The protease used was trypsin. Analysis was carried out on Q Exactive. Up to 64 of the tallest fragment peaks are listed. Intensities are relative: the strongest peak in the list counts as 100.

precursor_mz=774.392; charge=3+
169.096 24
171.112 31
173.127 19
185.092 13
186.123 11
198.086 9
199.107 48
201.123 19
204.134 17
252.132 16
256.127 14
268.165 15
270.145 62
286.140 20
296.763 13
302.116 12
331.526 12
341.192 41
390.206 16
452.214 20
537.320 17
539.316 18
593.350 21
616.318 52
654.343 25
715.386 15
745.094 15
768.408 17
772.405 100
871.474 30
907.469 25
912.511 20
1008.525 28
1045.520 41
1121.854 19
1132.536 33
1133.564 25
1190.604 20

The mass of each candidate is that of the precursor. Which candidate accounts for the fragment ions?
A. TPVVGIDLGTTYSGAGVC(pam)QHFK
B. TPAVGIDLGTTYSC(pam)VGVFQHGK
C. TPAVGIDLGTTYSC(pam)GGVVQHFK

TPAVGIDLGTTYSC(pam)VGVFQHGK (B). Matched b and y ions per candidate: 1 for A, 11 for B and 7 for C.

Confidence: firm, 99%
Assignments:
* 204.13 = y2+
* 341.19 = y3+
* 616.32 = y5+
* 715.39 = y6+
* 772.41 = y7+
* 871.47 = y8+
* 1045.52 = y9+
* 199.11 = b2+
* 270.15 = b3+
* 539.32 = b6+
* 654.34 = b7+
* 186.12 = y2-H2O+
* 252.13 = b3-H2O+
* 1008.53 = b11-H2O+
* 171.11 = a2+
* 169.10 = int. PA
* 268.17 = int. PAV
* 286.14 = int. GID